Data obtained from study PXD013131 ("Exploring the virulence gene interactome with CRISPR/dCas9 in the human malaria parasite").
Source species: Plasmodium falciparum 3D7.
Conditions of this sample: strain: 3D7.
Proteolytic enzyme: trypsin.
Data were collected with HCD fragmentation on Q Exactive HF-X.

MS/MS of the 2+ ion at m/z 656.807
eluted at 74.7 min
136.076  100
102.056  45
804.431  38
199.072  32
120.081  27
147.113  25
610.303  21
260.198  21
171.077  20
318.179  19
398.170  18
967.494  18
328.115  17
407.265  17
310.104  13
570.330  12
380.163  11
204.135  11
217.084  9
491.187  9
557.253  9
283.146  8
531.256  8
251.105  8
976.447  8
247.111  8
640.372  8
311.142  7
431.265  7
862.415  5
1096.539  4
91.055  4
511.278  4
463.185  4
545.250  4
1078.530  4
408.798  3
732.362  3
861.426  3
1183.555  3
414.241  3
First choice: ESEYFSYFLK (near certain, 99%)
Elemental formula: C64H85N11O19 | Backbone bonds with an ion: 7 of 9 | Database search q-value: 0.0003 | Precursor neutral mass: 1311.599 Da | Order taken from the database: E1-S2, F5-S6
Peak labels: a1 at 102.056, Imm-F at 120.081, Imm-Y at 136.076, y1 at 147.113, b2-H2O at 199.072, b2 at 217.084, internal SY at 251.105, y2 at 260.198, internal YF-CO at 283.146, internal YF at 311.142, b3-H2O at 328.115, internal YFS-H2O at 380.163, internal YFS at 398.170, y3 at 407.265, y4 at 570.330, y6 at 804.431, y7 at 967.494, y8-H2O at 1078.530, y8 at 1096.539